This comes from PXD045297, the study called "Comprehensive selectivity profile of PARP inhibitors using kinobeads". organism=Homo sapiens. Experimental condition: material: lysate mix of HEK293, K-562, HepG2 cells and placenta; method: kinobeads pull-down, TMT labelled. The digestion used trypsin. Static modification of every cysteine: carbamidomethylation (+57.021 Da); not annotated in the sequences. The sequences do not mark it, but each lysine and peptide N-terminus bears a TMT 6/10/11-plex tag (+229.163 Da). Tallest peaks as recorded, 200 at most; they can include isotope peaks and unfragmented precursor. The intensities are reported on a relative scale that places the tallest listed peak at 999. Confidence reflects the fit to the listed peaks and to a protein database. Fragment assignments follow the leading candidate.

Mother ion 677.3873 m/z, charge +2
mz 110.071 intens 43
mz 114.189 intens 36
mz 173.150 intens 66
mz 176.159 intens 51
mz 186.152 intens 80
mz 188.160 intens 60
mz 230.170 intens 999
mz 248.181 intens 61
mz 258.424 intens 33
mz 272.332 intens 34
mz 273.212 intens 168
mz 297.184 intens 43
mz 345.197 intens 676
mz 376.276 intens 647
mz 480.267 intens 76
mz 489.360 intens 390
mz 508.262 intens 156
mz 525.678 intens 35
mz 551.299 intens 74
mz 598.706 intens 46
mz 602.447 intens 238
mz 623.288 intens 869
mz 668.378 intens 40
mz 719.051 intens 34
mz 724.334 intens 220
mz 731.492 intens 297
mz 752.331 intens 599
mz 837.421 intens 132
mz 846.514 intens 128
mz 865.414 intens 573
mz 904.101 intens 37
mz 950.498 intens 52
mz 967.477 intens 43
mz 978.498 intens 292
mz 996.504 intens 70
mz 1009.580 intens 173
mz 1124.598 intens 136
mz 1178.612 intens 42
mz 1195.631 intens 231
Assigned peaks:
| m/z | ion |
|---|---|
| 230.170 | whole tag |
| 345.197 | b1 |
| 376.276 | y1 |
| 480.267 | a2 |
| 489.360 | y2 |
| 508.262 | b2 |
| 602.447 | y3 |
| 623.288 | b3 |
| 668.378 | precursor-H2O^2 |
| 724.334 | a4 |
| 731.492 | y4 |
| 752.331 | b4 |
| 837.421 | a5 |
| 846.514 | y5 |
| 865.414 | b5 |
| 950.498 | a6 |
| 978.498 | b6 |
| 1009.580 | y6 |
Best hit: DYDELLK 99%
Formula: C56[13C]8H102N10[15N]2O19; Cleavages seen: 6 of 6; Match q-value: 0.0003; Organism: Homo sapiens